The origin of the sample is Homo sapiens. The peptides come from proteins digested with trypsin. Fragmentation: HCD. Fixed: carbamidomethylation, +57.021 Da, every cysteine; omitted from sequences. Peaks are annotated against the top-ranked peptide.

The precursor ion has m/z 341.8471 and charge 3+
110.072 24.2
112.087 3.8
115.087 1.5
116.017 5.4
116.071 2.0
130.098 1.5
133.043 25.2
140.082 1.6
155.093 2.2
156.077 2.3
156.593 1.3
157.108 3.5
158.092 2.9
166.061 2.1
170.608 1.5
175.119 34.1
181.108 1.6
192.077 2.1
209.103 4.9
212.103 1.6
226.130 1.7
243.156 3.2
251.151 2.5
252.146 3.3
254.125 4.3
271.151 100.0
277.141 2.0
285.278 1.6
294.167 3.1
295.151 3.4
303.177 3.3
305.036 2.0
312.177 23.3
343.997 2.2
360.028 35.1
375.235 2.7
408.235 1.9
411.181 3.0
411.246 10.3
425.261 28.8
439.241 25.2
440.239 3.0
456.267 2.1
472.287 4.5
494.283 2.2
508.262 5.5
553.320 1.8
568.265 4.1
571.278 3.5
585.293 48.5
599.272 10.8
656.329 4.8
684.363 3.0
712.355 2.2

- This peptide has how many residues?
  Residues: 8.

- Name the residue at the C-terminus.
  R, arginine.

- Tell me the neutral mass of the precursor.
  1022.519 Da, calculated as (m/z − 1.00728) × 3.

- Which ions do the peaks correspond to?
  * 271.151 = b2
* 585.293 = y4
* 175.119 = y1
* 425.261 = y3
* 439.241 = b4
* 133.043 = imm. C(cam)
* 110.072 = imm. H
* 312.177 = y2
* 599.272 = b5
* 411.246 = a4
* 656.329 = y5
* 254.125 = b2-NH3
* 568.265 = y4-NH3
* 112.087 = imm. R-NH3
* 571.278 = a5
* 157.108 = y1-H2O
* 295.151 = y2-NH3
* 243.156 = a2
* 294.167 = y2-H2O
* 684.363 = a6
* 411.181 = int(CLH)
* 158.092 = y1-NH3
* 251.151 = int(LH)
* 712.355 = b6
* 408.235 = y3-NH3
* 212.103 = int(NP)
* 156.593 = y2++

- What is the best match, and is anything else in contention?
  #1 RNPACLHR (confidence 99%)

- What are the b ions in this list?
  b2, b4, b5 and b6.

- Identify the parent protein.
  E3 ubiquitin-protein ligase Topors (TOPORS, Q9NS56), residues 288 to 295.

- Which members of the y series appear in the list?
  y1, y2, y3, y4 and y5.

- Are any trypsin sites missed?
  1 left uncut: after R1.